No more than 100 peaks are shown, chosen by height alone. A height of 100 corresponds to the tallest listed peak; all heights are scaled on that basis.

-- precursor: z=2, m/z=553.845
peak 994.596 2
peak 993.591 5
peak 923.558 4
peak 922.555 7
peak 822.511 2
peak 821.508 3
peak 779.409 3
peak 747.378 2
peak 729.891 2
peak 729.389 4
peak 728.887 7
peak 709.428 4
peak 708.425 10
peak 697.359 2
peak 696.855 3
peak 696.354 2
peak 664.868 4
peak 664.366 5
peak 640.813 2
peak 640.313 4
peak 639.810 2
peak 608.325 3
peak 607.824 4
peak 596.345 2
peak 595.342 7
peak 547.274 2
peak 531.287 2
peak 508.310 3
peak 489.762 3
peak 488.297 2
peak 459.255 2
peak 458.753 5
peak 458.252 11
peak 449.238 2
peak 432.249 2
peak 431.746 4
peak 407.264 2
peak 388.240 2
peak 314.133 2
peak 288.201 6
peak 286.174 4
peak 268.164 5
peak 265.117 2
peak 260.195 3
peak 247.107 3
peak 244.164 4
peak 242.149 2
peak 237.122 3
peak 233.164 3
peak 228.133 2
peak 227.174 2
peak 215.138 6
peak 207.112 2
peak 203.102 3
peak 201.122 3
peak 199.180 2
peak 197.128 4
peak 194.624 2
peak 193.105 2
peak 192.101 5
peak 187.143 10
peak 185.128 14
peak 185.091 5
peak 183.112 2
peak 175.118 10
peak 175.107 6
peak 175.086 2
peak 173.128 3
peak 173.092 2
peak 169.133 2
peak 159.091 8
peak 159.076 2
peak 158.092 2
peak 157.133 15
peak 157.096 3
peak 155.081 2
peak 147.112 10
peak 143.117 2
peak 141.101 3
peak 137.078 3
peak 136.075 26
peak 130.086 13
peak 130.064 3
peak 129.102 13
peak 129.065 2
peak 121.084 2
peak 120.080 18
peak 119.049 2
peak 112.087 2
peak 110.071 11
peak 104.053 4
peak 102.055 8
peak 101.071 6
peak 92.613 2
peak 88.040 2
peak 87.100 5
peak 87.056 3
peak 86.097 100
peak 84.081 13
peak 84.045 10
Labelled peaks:
147.112: y1 +K
260.195: y2 +L
407.264: y3 +F
508.310: y4 +T
595.342: y5 +S
708.425: y6 +I
821.508: y7 +L
922.555: y8 +T
993.591: y9 +A
185.128: b2 +IA
286.174: b3 +T
129.102: y1-H2O
130.086: y1-NH3
488.297: y9-H2O²⁺
268.164: b3-H2O
157.133: a2
155.081: AT-H2O internal
173.092: AT internal
173.128: IS-CO internal
183.112: IS-H2O internal
187.143: TL-CO internal
197.128: TL-H2O internal
199.180: LI-CO internal
201.122: IS internal
215.138: TL internal
227.174: LI internal
449.238: ISTF internal
84.081: immonium K-NH3
86.097: immonium L/I
120.080: immonium F
87.100: immonium L/I isotope
121.084: immonium F isotope
596.345: y5 isotope
709.428: y6 isotope
822.511: y7 isotope
923.558: y8 isotope
994.596: y9 isotope
Plausible peptides:
1) IATLISTFLK: confident, 99%
Mods: none
Calculated monoisotopic mass: 1105.6747 Da
Share of listed intensity explained: 55%
Taxon: Sparus aurata
Precursor neutral mass: 1105.675 Da
Residues whose order the peaks leave open: none

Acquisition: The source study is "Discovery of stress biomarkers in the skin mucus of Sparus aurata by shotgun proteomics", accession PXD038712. Organism(s): Sparus aurata. Proteolytic enzyme: trypsin. The data come from Q Exactive.